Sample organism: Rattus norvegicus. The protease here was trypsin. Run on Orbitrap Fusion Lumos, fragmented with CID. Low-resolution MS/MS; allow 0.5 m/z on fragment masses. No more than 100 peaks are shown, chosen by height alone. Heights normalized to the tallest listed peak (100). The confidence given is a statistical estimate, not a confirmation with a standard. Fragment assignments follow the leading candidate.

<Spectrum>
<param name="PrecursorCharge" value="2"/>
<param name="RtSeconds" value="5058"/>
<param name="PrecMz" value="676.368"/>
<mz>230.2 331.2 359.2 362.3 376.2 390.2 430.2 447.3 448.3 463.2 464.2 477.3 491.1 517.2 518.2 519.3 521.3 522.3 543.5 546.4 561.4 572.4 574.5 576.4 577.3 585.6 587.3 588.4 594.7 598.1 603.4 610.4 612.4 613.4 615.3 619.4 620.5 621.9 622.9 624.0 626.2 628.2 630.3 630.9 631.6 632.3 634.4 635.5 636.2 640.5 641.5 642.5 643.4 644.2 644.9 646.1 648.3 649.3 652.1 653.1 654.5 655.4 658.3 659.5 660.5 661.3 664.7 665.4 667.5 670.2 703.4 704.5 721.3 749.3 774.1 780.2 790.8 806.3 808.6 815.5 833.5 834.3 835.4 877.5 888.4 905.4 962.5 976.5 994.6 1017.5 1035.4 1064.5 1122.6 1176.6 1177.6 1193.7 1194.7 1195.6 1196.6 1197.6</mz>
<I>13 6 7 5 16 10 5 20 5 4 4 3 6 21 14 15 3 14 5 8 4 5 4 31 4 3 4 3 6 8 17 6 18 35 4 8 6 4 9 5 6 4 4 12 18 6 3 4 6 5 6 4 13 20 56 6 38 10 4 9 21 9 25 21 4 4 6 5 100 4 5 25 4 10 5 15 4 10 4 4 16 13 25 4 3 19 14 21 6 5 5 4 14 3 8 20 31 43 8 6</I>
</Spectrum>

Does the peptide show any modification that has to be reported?
Yes, list a TMT 6/10/11-plex tag on the N-terminus, carbamidomethylation on C1 and a TMT 6/10/11-plex tag on K8.

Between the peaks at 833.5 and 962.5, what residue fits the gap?
For a gap of 129.0, the match is glutamate (E), with residue mass 129.0.

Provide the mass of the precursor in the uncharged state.
Neutral mass = 2 × (m/z − 1.00728) = 1350.721 Da.

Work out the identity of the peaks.
359.2: y1-NH3; 362.3: a1; 376.2: y1; 390.2: b1; 447.3: y2; 448.3: y2 iso1; 491.1: a2; 519.3: b2; 546.4: y3; 603.4: y4; 630.3: b3-H2O; 648.3: b3; 649.3: b3 iso1; 667.5: parent-H2O^2; 704.5: y5; 721.3: a4; 749.3: b4; 806.3: b5; 815.5: y6-H2O; 833.5: y6; 877.5: a6; 905.4: b6; 962.5: y7; 976.5: b7

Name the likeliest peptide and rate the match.
[TMT6plex]-C[Carbamidomethyl]EETGVAK[TMT6plex], probability 0.99

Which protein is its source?
FAT atypical cadherin 1 (Fat1, A0A8I6AQL3), residues 675 to 682.

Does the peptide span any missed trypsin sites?
No site was missed.